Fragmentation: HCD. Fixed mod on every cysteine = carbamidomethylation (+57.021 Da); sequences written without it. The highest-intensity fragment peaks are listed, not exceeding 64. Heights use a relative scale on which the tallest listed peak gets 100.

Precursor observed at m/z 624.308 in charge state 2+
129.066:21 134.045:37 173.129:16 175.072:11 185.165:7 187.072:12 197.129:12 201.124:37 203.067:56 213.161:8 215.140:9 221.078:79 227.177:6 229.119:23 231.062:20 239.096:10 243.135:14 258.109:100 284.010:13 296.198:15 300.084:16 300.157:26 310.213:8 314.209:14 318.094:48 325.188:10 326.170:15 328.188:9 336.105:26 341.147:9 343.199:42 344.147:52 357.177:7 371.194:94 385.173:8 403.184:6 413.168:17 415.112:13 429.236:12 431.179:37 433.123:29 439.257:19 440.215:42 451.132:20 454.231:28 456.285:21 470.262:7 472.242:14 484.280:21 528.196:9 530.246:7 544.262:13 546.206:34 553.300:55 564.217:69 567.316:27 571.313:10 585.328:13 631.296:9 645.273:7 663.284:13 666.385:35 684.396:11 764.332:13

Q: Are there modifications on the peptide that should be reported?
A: None.

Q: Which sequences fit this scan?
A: AGEIITVLDDSD (99%)

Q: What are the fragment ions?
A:
134.05	y1
221.08	y2
336.11	y3
451.13	y4
564.22	y5
663.28	y6
764.33	y7
129.07	b2
258.11	b3
371.19	b4
484.28	b5
585.33	b6
684.40	b7
203.07	y2-H2O
318.09	y3-H2O
433.12	y4-H2O
546.21	y5-H2O
645.27	y6-H2O
567.32	b6-H2O
666.39	b7-H2O
343.20	a4
456.29	a5
173.13	int. TV-CO
185.17	int. VL-CO
187.07	int. GE
197.13	int. IT-H2O
201.12	int. TV
213.16	int. VL
215.14	int. IT
227.18	int. II
229.12	int. LD
231.06	int. DD
243.14	int. EI
296.20	int. ITV-H2O
300.16	int. GEI
314.21	int. ITV
328.19	int. VLD
344.15	int. LDD
429.24	int. TVLD
431.18	int. LDDS